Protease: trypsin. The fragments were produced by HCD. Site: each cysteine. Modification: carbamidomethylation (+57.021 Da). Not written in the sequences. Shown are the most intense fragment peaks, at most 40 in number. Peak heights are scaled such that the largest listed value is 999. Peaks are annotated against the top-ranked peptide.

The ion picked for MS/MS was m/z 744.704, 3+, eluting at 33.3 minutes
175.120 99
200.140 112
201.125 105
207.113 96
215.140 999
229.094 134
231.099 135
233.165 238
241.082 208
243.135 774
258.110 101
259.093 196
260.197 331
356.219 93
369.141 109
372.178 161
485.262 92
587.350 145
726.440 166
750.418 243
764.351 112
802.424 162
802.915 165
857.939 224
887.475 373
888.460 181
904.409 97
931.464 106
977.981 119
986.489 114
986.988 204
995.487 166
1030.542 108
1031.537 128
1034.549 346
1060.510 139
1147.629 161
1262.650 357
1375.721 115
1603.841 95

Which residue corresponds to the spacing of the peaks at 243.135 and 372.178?
For a gap of 129.043, the match is glutamate (E), with residue mass 129.043.

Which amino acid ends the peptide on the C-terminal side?
K, that is, lysine.

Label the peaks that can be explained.
260.20 y2; 587.35 y5; 750.42 y6; 887.48 y7; 1034.55 y8; 1147.63 y9; 1262.65 y10; 1375.72 y11; 1603.84 y13; 802.42 y13 2+; 995.49 y16 2+; 243.14 b2; 372.18 b3; 857.94 y14-NH3 2+; 986.49 y16-H2O 2+; 986.99 y16-NH3 2+; 215.14 a2; 229.09 int. NN; 231.10 int. EE-CO; 241.08 int. EE-H2O; 258.11 int. EQ; 259.09 int. EE

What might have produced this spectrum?
IEEEQNNLDIFHYNNVLK
Posterior probability: 99%

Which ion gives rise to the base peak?
What appears at m/z 215.140 is a2, namely the first 2 residues (IE), charge 1+, minus CO.

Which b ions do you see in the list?
b2 and b3.